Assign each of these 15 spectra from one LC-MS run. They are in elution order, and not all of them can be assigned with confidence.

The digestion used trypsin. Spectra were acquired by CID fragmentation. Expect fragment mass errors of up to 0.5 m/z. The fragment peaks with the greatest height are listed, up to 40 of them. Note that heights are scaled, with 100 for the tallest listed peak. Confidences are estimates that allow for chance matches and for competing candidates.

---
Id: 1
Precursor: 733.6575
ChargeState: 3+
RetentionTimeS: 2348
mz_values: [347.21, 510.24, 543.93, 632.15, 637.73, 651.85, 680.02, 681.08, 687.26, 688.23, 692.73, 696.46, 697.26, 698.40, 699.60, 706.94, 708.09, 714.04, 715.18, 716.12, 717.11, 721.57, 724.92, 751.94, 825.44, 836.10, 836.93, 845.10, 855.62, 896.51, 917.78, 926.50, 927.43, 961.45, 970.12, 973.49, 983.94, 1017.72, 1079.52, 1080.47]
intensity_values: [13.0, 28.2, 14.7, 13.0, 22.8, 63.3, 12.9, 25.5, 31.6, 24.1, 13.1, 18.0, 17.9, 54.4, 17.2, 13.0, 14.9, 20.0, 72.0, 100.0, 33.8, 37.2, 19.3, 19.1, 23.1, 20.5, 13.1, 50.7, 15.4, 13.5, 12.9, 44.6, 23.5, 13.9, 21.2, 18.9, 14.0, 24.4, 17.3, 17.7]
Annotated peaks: y3 (347.21); y4 (510.24); b10^2 (543.93); b12^2 (651.85); b13^2 (687.26); y6 (696.46); b14^2 (751.94); y7 (825.44); b16-H2O^2 (836.10); b16^2 (845.10); y8 (896.51); b17^2 (926.50); b18^2 (970.12)
First choice: VHC(cam)AESGEESSEAESVYSLK with an M+1 precursor
Assignment confidence: fairly high, 90%

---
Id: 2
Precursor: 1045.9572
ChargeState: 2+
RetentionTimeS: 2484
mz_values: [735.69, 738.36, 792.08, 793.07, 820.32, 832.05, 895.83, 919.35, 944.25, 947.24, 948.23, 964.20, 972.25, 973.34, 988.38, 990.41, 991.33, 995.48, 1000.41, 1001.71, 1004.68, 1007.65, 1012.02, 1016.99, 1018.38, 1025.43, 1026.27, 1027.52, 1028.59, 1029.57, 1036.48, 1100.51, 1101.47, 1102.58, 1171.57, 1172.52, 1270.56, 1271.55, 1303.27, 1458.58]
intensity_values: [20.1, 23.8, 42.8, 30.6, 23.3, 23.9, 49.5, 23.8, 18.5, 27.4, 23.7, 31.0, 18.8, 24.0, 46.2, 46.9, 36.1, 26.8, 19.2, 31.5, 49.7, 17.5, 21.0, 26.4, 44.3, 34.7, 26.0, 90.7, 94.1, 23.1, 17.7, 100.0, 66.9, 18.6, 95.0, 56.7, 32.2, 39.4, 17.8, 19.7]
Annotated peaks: b7 (820.32); b8 (919.35); b9-NH3 (973.34); y17^2 (988.38); b9 (990.41); b9 isotope (991.33); p-H2O^2 (1036.48); y9 (1100.51); y9 isotope (1101.47); y10 (1171.57); y10 isotope (1172.52); y11 (1270.56)
First choice: DQQDEGFVAGPEQQEQER with an M+1 precursor
Assignment confidence: low, 60%

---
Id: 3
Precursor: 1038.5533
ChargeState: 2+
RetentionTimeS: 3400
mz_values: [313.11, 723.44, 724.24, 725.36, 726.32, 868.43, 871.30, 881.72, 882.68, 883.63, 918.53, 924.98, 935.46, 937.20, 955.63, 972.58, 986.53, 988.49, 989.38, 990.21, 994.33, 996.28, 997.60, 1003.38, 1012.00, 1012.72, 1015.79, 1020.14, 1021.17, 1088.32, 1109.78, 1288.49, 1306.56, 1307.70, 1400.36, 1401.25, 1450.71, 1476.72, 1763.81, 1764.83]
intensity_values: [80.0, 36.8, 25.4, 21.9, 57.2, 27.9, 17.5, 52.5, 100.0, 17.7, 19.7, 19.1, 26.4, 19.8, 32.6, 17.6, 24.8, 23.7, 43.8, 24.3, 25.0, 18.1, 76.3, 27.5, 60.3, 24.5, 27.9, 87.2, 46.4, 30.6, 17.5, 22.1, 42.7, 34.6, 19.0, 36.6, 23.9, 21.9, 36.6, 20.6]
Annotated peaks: y6 (723.44); y8-NH3 (918.53); y8 (935.46); y17-H2O^2 (972.58); y11-H2O (1288.49); y11 (1306.56); y11 isotope (1307.70); y13 (1476.72)
First choice: LKEVEAVC(cam)NPIVSAVYQR with an M+1 precursor
Assignment confidence: low, 60%

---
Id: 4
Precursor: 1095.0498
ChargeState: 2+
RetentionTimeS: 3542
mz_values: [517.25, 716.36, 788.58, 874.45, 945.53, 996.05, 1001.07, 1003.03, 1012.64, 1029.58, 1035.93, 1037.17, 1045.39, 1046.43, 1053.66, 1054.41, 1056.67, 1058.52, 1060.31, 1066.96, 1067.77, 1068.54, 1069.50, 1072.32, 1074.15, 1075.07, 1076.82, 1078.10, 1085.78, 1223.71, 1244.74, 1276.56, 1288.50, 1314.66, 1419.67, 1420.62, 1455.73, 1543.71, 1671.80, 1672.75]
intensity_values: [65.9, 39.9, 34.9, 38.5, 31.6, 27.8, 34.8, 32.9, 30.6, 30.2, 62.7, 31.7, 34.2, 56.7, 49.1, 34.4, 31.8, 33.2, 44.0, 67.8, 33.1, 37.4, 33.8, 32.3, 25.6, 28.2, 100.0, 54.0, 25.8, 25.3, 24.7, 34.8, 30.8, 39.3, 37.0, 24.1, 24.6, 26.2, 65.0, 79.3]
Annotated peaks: y5 (517.25); y7 (716.36); y9 (874.45); y10 (945.53); y11 (1058.52); p-H2O^2 (1085.78); y13 (1288.50); b15 (1314.66); y14 (1419.67); y14 isotope (1420.62); b18 (1543.71); b19 (1671.80); b19 isotope (1672.75)
First choice: VVSAAGGGAVMDDIASAAQPTTAK with an M+1 precursor
Assignment confidence: fairly high, 90%

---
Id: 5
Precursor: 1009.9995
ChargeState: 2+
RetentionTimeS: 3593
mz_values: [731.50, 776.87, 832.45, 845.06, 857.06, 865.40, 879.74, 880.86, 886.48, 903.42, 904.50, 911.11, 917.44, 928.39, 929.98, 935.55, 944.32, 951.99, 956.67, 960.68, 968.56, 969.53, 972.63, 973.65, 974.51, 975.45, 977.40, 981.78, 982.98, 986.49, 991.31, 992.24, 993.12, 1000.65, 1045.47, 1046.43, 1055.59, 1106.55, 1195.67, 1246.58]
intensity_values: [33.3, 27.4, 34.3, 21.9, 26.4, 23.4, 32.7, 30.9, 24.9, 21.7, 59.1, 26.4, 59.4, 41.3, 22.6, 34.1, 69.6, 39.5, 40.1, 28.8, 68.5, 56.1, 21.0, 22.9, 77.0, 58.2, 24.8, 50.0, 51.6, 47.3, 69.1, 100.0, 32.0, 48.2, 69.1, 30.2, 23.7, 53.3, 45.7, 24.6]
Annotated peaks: y7 (832.45); y8-NH3 (886.48); y8 (903.42); b9 (973.65); y9 (974.51); y9 isotope (975.45); p-H2O^2 (1000.65); y10 (1045.47); y10 isotope (1046.43)
First choice: LQTSDVETVAAADNVKDEL with an M+1 precursor
Assignment confidence: medium, 65%

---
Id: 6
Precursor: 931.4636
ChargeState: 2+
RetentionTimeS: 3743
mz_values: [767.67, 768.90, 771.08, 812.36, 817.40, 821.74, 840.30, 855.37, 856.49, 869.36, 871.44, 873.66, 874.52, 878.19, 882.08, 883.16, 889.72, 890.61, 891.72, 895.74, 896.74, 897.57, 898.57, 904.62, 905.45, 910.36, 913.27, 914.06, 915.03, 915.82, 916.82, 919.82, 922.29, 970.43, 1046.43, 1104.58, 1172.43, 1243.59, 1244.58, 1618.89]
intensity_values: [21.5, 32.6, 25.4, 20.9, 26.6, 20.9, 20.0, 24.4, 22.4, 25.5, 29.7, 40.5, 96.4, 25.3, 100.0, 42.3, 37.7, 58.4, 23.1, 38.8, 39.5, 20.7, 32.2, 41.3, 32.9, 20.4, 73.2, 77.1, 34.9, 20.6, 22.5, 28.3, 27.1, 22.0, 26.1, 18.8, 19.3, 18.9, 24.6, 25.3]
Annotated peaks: y14^2 (817.40); y7 (855.37); b8 (890.61); b8 isotope (891.72); p-NH3^2 (922.29); y8 (970.43); y10 (1172.43); y11 (1243.59)
First choice: ILVYQASDDPLYSGYR with an M+2 precursor
Assignment confidence: medium, 80%

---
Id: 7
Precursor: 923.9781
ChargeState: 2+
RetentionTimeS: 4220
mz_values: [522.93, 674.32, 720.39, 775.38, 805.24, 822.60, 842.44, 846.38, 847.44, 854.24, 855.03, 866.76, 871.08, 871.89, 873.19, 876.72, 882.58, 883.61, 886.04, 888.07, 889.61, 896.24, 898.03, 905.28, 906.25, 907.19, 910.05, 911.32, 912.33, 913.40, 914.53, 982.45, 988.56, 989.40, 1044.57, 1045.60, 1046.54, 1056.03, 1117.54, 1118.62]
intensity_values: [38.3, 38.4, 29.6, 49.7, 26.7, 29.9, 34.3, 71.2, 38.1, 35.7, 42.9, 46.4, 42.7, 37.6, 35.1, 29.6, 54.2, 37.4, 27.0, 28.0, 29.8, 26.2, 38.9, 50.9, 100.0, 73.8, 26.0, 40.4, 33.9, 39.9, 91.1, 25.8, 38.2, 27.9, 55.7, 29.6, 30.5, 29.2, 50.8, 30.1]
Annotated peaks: y6 (674.32); y7 (775.38); y8 (846.38); y8 isotope (847.44); y18^2 (888.07); p-H2O^2 (914.53); b11-H2O (982.45); y10 (988.56); y10 isotope (989.40); y11 (1117.54); y11 isotope (1118.62)
First choice: ASAAVETVEAAATGELLDK with an M+1 precursor
Assignment confidence: fairly high, 85%

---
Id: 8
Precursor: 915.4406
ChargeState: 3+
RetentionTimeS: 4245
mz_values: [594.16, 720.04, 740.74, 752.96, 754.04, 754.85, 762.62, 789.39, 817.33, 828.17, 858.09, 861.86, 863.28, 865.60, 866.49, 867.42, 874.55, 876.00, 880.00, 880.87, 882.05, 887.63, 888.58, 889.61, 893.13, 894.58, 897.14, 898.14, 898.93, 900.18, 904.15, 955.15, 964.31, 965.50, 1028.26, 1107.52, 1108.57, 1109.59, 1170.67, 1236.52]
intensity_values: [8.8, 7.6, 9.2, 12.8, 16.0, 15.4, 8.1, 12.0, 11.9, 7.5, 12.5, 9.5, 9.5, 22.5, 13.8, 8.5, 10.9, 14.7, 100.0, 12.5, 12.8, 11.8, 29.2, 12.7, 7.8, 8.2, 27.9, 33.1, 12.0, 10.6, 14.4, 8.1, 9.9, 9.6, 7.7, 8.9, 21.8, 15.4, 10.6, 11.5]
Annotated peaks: y8 (817.33); b15^2 (828.17); b18^2 (964.31); b20^2 (1028.26); b23^2 (1170.67); y12 (1236.52)
First choice: SGPYGGIFRPDNFVFGQSGAGNNWAK with an M+1 precursor
Assignment confidence: low, 55%

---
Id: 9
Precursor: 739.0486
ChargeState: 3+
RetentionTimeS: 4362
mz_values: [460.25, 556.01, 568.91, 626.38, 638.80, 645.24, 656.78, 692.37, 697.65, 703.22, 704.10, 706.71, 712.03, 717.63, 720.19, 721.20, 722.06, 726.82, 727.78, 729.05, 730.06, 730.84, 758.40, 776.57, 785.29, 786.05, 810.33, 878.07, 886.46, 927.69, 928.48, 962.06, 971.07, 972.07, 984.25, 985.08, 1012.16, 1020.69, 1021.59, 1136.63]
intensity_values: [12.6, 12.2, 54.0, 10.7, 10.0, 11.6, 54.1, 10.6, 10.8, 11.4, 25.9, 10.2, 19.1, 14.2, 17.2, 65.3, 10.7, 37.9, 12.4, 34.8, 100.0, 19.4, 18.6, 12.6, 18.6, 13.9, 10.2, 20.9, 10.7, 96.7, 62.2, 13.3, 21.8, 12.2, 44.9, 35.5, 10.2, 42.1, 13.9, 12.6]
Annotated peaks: y3 (460.25); b11-H2O^2 (556.01); y5 (645.24); y12^2 (726.82); b14^2 (729.05); y6 (758.40); b15^2 (785.29); b17^2 (878.07); b18-H2O^2 (962.06); b18^2 (971.07); b19^2 (1020.69)
First choice: GHGVTPDVTTYNTLLNAWVR with an M+1 precursor
Assignment confidence: medium, 80%

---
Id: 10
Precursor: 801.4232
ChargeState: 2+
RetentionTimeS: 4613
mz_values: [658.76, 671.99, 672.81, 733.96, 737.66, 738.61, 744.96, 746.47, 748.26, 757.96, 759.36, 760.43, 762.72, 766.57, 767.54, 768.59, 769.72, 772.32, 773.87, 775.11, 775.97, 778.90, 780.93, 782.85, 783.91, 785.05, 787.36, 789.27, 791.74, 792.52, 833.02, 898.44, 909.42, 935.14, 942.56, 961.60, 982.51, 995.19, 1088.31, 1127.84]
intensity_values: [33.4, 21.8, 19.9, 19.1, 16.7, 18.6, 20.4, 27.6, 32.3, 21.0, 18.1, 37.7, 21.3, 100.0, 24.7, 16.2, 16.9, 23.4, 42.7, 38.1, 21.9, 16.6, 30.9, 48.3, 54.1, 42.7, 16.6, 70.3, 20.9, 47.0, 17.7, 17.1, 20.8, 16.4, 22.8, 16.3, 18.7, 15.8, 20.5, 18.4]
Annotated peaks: y7 (772.32); p-H2O^2 (791.74); y9 (942.56)
First choice: EVDMAIVADLGALQR with an M+1 precursor
Assignment confidence: very low, 25%
Not ruled out: M(ox)EVRERIQAQLGR [very low, 10%]
The fragments do not clearly separate these candidates.

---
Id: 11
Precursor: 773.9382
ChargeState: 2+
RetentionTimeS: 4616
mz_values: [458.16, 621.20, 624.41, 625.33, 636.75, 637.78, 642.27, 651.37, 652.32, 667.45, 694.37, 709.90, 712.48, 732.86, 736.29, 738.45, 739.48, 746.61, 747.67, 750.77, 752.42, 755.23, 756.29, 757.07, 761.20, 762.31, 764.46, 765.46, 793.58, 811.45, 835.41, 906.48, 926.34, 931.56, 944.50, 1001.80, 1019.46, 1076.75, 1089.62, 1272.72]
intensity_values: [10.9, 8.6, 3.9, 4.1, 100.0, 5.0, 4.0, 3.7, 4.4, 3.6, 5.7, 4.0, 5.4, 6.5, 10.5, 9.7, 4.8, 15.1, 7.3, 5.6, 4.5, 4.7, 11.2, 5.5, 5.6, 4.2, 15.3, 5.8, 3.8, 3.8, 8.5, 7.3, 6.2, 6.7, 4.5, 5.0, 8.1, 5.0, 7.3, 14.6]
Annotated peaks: y4 (458.16); y5 (621.20); b7-H2O (694.37); b7 (712.48); y6 (736.29); b8-H2O (793.58); b8 (811.45); y7 (835.41); y8 (906.48); b9 (926.34); y9 (1019.46); b10 (1089.62)
First choice: TILSILAVDYPVDK
Assignment confidence: fairly high, 90%

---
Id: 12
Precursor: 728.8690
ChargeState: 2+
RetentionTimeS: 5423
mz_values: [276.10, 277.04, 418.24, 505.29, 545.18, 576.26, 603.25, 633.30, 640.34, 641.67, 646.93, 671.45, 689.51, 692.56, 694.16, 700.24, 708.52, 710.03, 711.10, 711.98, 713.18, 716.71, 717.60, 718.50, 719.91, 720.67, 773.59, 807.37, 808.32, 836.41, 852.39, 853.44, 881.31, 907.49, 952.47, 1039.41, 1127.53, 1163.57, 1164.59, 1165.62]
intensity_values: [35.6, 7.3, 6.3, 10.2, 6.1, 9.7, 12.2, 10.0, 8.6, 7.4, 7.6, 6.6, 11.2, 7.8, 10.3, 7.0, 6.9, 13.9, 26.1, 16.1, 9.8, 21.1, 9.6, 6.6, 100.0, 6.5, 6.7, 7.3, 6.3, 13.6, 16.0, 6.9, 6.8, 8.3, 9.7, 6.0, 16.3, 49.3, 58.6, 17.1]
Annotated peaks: y4 (418.24); y5 (505.29); y6 (576.26); y7 (689.51); p-H2O^2 (719.91); y8 (852.39); b7 (881.31); b8 (952.47); b9 (1039.41); y10 (1127.53)
First choice: N(deam)DVFQYLASSLAK
Assignment confidence: fairly high, 95%

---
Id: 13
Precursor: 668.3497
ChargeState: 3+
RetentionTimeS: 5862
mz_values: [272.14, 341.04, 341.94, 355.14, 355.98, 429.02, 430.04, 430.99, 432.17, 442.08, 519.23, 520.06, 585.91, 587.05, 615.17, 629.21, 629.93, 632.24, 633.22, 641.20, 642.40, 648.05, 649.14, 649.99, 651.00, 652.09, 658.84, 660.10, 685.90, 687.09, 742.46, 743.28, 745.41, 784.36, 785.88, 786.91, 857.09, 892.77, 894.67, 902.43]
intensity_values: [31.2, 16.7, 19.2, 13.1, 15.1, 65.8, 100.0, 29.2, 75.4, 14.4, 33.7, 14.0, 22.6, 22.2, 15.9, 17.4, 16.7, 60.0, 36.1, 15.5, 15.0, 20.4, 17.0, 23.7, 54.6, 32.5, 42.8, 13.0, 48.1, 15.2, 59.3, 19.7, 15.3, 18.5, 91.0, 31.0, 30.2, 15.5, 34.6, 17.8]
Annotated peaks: y2 (272.14); y3 (432.17); b8^2 (442.08); y4 (519.23); y4 isotope (520.06); b11^2 (629.21); y5 (632.24); b12^2 (685.90); b13^2 (742.46); y6 (745.41); b7 (784.36); b14^2 (785.88); b15-H2O^2 (857.09); y15^2 (894.67)
First choice: TLDPEDIVVQFIISC(cam)PR with an M+1 precursor
Assignment confidence: high, 99%

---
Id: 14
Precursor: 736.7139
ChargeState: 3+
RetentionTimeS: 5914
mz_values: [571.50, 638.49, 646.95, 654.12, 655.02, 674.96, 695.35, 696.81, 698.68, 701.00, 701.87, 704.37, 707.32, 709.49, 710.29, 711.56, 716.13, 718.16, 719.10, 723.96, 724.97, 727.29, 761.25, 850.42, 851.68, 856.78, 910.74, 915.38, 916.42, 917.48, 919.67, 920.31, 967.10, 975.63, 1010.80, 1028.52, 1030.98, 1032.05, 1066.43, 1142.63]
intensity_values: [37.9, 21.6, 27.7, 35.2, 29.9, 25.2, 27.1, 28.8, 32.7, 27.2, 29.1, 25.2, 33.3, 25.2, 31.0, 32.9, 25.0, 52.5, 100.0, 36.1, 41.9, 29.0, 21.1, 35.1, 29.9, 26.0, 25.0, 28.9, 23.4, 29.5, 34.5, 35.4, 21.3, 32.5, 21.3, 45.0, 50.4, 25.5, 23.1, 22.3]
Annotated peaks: b11^2 (571.50); y11^2 (646.95); b14^2 (761.25); y7 (850.42); b9 (915.38); y17^2 (975.63); b10 (1028.52); b19^2 (1030.98); y9 (1066.43)
First choice: DAALEC(cam)AALLISEYQEGLLK with an M+1 precursor
Assignment confidence: fairly high, 85%

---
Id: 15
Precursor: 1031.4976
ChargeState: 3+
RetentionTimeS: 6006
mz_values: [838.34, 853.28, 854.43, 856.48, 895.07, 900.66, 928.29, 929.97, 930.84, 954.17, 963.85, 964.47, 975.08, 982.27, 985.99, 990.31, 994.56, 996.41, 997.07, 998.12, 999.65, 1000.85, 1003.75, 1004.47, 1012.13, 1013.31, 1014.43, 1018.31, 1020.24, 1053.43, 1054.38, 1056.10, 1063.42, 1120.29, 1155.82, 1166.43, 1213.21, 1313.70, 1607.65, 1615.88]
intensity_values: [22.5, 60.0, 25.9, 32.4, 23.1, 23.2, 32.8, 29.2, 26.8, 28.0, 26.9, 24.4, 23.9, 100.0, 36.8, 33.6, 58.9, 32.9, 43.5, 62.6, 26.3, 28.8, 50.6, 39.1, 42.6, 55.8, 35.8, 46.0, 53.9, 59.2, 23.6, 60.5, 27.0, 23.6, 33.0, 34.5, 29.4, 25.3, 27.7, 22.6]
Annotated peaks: b8-H2O (838.34); y7 (853.28); y7 isotope (854.43); b8 (856.48); b17^2 (963.85); y8-H2O (964.47); y8 (982.27); b18^2 (1020.24); y9 (1053.43); y9 isotope (1054.38); b20^2 (1120.29); b21^2 (1155.82); y10 (1166.43); b22^2 (1213.21); y14-NH3 (1607.65)
First choice: KIEDAIDAAIQWLDTNQLAEADEFEDK with an M+1 precursor
Assignment confidence: fairly high, 85%